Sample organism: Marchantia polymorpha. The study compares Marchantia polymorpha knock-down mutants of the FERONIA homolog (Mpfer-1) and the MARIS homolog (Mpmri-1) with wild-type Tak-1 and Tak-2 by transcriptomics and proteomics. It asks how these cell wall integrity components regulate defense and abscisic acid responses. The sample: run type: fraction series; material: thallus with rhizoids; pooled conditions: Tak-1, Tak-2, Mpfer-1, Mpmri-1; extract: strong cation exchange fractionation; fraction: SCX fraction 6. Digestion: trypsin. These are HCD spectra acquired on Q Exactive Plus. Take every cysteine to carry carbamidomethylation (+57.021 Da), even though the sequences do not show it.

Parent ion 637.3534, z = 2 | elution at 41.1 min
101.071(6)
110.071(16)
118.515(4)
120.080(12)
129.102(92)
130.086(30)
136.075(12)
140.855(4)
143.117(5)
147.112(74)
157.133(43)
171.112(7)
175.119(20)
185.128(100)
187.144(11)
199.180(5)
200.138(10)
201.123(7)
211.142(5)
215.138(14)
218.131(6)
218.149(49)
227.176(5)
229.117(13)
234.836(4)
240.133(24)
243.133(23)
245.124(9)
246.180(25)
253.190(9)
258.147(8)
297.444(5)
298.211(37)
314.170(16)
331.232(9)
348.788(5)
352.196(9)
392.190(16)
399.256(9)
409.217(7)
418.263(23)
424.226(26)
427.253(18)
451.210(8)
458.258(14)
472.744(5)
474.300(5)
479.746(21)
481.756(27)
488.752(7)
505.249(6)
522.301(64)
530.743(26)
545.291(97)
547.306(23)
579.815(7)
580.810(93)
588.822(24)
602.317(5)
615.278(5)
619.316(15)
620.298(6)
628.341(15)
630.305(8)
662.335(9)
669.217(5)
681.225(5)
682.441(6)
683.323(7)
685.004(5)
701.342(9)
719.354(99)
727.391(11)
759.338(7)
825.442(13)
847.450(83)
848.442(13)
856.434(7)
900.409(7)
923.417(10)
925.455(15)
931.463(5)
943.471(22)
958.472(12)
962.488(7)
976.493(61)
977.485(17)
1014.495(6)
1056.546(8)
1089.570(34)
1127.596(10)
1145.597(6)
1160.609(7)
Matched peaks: 185.128 (b2+) | 719.354 (y7+) | 545.291 (y10++) | 580.810 (y11++) | 129.102 (y1-H2O+) | 847.450 (y8+) | 147.112 (y1+) | 976.493 (y9+) | 218.149 (y2+) | 157.133 (a2+) | 298.211 (b3+) | 1089.570 (y10+) | 130.086 (y1-NH3+) | 424.226 (y8++) | 243.133 (int. LE) | 418.263 (y4+) | 547.306 (y5+) | 943.471 (b9+) | 479.746 (y9-H2O++) | 427.253 (b4+) | 314.170 (int. ALE) | 628.341 (precursor-H2O++) | 925.455 (b9-H2O+) | 215.138 (int. LE-CO) | 958.472 (y9-H2O+) | 727.391 (b7+) | 1127.596 (b11+) | 200.138 (y2-H2O+) | 399.256 (a4+) | 662.335 (y6+) | 331.232 (y3+) | 701.342 (y7-H2O+) | 1056.546 (b10+) | 856.434 (b8+) | 1160.609 (y11+) | 201.123 (y2-NH3+) | 488.752 (y9++)
Leading candidate: LALEKGDESLAK
Confidence: almost certain
Modifications: none; Intensity explained: 67%; Backbone bonds with an ion: 11 of 11; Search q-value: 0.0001; Order not shown by the fragments: none